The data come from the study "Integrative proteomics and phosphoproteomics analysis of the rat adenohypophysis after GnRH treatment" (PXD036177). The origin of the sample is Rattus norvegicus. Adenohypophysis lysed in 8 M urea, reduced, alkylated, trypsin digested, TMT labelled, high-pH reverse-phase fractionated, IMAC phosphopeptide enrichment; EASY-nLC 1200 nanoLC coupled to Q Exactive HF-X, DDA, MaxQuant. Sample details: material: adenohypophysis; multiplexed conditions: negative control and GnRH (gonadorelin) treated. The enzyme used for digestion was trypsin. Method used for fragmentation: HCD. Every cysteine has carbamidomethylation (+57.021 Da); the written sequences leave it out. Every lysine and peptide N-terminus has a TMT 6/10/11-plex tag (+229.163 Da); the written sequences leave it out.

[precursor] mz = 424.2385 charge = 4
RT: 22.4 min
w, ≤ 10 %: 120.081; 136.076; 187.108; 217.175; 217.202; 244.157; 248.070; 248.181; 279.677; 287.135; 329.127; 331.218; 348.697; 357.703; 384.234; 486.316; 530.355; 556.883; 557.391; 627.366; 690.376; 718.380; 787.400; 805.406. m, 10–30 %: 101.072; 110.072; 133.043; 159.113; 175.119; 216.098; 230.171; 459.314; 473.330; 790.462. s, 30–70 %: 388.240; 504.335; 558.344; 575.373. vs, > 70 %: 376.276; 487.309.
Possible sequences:
1. TGVACSVSQAQK: almost certain, 99%
Elemental formula: C65[13C]8H126N18[15N]2O23S; Theoretical neutral mass: 1692.9234 Da; Precursor error: +0.9 ppm; Intensity explained: 80%; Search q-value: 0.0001; Order not shown by the fragments: S8-Q9
Fragment assignments:
ion	m/z
imm(Q)	101.072
imm(C(cam))	133.043
int(SV-28)	159.113
int(SV)	187.108
int(SQ)	216.098
whole tag	230.171
y2-17(2+)	244.157
int(CS)	248.070
y3-17(2+)	279.677
int(SQA)	287.135
b1	331.218
y1	376.276
b2	388.240
a3	459.314
b3	487.309
y2	504.335
b4	558.344
y3	575.373
a5	690.376
b5	718.380
b6-18	787.400
y5	790.462
b6	805.406